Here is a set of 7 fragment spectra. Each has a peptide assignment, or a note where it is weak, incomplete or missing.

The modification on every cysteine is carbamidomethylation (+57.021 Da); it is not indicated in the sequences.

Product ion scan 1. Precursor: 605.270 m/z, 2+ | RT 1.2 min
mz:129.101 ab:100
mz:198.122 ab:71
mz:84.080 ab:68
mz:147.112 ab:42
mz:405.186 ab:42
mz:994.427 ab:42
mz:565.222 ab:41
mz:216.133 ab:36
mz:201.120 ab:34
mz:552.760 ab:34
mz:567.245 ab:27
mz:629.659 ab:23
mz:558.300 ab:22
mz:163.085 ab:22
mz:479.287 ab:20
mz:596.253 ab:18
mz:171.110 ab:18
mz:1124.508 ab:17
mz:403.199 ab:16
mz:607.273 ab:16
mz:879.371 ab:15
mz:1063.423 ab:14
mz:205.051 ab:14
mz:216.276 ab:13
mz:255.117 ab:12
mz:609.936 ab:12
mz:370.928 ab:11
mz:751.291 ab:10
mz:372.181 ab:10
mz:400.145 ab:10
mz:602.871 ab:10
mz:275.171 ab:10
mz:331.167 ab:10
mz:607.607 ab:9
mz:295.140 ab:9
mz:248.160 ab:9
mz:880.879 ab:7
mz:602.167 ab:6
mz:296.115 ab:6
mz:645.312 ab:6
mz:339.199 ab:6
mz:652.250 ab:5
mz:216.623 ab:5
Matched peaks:
147.112 y1
405.186 y3
565.222 y4
652.250 y5
879.371 y7
994.427 y8
216.133 b2
331.167 b3
645.312 b6
1063.423 b9
129.101 y1-H2O
552.760 y9-H2O 2+
198.122 b2-H2O
596.253 p-H2O 2+
84.080 imm(K-NH3)
Proposed sequence: SKDLNSCEEK [near certain, 98%]
Cleavages seen: 6 of 9
Neutral mass: 1208.525 Da

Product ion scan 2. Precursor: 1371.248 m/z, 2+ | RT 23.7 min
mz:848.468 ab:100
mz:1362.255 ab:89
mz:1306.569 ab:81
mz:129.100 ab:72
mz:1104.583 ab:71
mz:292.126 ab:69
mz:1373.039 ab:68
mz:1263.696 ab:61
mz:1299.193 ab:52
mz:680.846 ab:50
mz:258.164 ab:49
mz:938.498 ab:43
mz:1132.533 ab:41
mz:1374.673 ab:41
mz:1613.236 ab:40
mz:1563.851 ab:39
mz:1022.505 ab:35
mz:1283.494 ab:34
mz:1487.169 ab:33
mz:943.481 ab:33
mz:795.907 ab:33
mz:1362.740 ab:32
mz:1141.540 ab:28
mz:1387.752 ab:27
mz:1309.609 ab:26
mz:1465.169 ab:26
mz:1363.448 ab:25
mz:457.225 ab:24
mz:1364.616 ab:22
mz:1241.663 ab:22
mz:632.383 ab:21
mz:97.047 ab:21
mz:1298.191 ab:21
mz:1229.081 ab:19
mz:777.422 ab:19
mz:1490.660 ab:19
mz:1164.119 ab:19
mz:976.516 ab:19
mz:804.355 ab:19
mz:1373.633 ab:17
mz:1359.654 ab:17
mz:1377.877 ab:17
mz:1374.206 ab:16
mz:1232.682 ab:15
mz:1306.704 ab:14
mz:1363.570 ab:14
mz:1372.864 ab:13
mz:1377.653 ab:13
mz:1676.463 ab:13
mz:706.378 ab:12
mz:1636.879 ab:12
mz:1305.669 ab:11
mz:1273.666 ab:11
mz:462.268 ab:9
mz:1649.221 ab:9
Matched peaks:
462.268 y4
632.383 y6
706.378 b6
777.422 b7
848.468 b8
976.516 b10
1305.669 b13
1241.663 b24 2+
1298.191 b25 2+
129.100 y1-H2O
938.498 y18-H2O 2+
1362.255 p-H2O 2+
1362.740 p-NH3 2+
292.126 int(GYA)
Proposed sequence: KFLPGYAAGASELPLKVHETAVMALK [very likely, 90%]
Cleavages seen: 9 of 25
Neutral mass: 2740.481 Da

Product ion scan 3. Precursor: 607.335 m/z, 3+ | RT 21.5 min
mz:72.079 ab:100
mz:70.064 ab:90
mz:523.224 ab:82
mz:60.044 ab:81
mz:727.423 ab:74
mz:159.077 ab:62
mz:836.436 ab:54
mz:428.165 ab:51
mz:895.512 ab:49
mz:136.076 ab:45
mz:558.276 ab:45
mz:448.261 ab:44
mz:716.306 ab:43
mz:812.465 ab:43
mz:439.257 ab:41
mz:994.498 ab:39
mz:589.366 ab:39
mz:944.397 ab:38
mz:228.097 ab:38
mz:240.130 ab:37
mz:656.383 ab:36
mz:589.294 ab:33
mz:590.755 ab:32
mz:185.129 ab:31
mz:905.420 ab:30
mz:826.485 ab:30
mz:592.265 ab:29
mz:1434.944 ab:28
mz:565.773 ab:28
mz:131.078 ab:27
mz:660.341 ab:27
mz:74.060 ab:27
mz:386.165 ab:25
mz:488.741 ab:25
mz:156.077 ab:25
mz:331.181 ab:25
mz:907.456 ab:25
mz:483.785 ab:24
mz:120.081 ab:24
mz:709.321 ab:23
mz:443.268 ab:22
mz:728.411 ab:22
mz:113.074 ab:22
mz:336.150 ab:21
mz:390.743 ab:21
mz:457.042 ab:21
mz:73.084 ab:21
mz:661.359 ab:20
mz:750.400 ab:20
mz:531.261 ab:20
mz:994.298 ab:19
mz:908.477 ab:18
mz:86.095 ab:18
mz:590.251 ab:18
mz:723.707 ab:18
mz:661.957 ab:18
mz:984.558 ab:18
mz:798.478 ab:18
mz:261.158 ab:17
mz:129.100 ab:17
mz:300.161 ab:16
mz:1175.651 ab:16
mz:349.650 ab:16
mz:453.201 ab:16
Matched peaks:
74.060 y1 2+
836.436 y8
907.456 y9
994.498 y10
656.383 b5
727.423 b6
826.485 b7
984.558 b9
488.741 y10-H2O 2+
895.512 b8-H2O
448.261 b8-H2O 2+
483.785 b9-H2O 2+
60.044 imm(S)
72.079 imm(V)
86.095 imm(L/I)
Proposed sequence: RWLLSAVSASGTTETLK [very likely, 90%]
Cleavages seen: 6 of 16
Neutral mass: 1818.983 Da

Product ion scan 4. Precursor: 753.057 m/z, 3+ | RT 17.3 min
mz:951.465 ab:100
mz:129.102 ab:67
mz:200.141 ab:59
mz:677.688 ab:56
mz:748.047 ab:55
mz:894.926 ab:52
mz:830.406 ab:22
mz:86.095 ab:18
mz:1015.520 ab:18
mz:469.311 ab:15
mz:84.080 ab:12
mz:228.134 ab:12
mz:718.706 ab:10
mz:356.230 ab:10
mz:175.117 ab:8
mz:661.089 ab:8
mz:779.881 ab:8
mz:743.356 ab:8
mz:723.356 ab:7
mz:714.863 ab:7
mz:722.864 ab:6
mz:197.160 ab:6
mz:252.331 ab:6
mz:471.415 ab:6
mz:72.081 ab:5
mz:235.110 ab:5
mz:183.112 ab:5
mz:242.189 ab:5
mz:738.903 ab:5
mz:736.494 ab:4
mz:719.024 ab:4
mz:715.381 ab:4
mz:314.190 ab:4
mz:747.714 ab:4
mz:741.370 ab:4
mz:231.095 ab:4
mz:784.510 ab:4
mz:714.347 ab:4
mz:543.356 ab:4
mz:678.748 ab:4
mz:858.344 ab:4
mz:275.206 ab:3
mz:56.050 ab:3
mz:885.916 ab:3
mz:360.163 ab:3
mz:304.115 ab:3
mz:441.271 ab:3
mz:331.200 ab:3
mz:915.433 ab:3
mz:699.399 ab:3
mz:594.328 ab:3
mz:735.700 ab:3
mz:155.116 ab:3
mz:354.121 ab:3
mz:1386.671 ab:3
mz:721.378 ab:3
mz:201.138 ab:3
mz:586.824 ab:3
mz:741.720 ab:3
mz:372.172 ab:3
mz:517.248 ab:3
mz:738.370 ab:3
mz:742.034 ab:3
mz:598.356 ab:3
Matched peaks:
175.117 y1
543.356 y5
594.328 y10 2+
722.864 y12 2+
779.881 y13 2+
830.406 y14 2+
894.926 y15 2+
951.465 y16 2+
1015.520 y17 2+
228.134 b2
356.230 b3
469.311 b4
598.356 b5
699.399 b6
714.347 y12-NH3 2+
885.916 y15-H2O 2+
200.141 a2
231.095 int(ET)
441.271 int(EIVV)
72.081 imm(V)
84.080 imm(K-NH3)
86.095 imm(L/I)
Proposed sequence: NLKIETNPCREETEIVVGR [near certain, 99%]
Cleavages seen: 9 of 18
Neutral mass: 2256.149 Da

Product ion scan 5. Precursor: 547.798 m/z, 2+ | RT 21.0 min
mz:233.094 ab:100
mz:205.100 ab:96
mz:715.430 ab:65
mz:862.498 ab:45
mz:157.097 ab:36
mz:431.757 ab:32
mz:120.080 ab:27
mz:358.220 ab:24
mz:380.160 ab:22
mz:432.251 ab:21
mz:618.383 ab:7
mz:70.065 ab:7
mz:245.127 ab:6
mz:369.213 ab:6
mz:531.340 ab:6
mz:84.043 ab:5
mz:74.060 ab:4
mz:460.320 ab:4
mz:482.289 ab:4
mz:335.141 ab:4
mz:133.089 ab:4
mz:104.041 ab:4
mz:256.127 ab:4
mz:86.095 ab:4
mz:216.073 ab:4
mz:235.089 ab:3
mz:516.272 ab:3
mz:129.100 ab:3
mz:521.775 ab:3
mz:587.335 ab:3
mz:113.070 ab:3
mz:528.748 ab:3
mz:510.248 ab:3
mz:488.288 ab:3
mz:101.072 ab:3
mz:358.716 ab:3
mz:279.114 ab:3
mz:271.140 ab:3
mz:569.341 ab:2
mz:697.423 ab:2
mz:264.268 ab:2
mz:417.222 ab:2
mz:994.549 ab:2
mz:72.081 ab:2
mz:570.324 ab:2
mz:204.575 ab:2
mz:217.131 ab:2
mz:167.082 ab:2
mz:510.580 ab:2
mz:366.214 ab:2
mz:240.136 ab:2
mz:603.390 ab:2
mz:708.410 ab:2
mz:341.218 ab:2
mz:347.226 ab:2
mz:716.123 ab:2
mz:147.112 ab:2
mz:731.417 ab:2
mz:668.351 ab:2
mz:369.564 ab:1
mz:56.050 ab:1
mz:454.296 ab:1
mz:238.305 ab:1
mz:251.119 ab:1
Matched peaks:
147.112 y1
347.226 y3
460.320 y4
531.340 y5
618.383 y6
715.430 y7
358.220 y7 2+
862.498 y8
431.757 y8 2+
233.094 b2
380.160 b3
697.423 y7-H2O
74.060 a1
205.100 a2
217.131 int(FP-CO)
245.127 int(FP)
251.119 int(MF-CO)
256.127 int(PSA)
279.114 int(MF)
369.213 int(PSAI)
70.065 imm(P)
86.095 imm(L/I)
120.080 imm(F)
Proposed sequence: TMFPSAIISK [near certain, 99%]
Cleavages seen: 7 of 9
Neutral mass: 1093.581 Da

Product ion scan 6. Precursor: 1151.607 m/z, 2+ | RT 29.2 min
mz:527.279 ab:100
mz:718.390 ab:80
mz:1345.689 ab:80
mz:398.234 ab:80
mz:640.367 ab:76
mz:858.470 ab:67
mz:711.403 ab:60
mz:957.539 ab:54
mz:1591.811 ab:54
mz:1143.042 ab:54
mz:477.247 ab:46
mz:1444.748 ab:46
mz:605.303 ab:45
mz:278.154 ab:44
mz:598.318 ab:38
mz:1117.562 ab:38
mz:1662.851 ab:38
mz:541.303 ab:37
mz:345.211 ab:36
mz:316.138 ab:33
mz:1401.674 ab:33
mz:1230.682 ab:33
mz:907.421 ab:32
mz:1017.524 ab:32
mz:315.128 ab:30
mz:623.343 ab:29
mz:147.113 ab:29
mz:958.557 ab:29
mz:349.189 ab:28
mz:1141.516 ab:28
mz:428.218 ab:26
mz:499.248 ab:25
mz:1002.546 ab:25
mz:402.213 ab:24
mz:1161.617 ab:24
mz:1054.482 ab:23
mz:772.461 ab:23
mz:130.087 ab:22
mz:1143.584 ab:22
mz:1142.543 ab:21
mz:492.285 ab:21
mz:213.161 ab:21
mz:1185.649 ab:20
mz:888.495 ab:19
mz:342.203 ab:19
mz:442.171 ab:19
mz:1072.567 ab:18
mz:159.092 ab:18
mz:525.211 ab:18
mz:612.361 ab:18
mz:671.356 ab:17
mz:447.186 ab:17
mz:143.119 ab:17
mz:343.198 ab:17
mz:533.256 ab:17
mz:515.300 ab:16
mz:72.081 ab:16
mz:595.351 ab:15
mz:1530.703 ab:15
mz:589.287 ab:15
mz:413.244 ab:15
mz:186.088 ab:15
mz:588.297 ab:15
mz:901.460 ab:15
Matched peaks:
147.113 y1
278.154 y2
349.189 y3
477.247 y4
605.303 y5
718.390 y6
888.495 y8
1002.546 y9
1117.562 y10
1345.689 y12
1444.748 y13
1591.811 y14
1662.851 y15
213.161 b2
398.234 b4
527.279 b5
640.367 b6
711.403 b7
858.470 b8
957.539 b9
1072.567 b10
1185.649 b11
130.087 y1-NH3
623.343 b6-NH3
186.088 int(GQ)
315.128 int(GQE)
72.081 imm(V)
Proposed sequence: VLGQEIAFVDIDNGIIQQAMK [near certain, 99%]
Cleavages seen: 17 of 20
Neutral mass: 2301.199 Da

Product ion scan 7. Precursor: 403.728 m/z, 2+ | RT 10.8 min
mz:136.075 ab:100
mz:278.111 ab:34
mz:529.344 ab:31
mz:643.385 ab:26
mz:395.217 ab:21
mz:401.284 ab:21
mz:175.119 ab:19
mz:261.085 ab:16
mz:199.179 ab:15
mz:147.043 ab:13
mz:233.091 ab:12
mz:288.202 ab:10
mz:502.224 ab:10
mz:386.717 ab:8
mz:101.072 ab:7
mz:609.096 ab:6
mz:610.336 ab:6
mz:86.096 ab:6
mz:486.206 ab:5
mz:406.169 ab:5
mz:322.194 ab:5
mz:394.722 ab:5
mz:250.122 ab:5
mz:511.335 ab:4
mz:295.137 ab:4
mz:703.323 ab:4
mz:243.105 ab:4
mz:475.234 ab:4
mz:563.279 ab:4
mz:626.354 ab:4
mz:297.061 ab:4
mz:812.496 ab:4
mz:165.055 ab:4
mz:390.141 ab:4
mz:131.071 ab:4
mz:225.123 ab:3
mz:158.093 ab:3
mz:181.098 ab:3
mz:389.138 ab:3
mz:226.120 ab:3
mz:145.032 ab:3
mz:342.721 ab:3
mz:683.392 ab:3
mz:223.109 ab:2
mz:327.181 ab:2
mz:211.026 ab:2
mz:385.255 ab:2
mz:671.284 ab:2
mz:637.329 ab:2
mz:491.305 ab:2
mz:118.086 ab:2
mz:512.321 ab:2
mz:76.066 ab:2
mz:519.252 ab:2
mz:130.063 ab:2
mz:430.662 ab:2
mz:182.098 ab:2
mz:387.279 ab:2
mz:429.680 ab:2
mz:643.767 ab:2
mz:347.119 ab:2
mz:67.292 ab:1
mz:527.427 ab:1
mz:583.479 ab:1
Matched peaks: no assignments
Proposed sequence: no confident match
Neutral mass: 805.441 Da

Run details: Cleavage enzyme: trypsin. Peptide fragmentation: CID.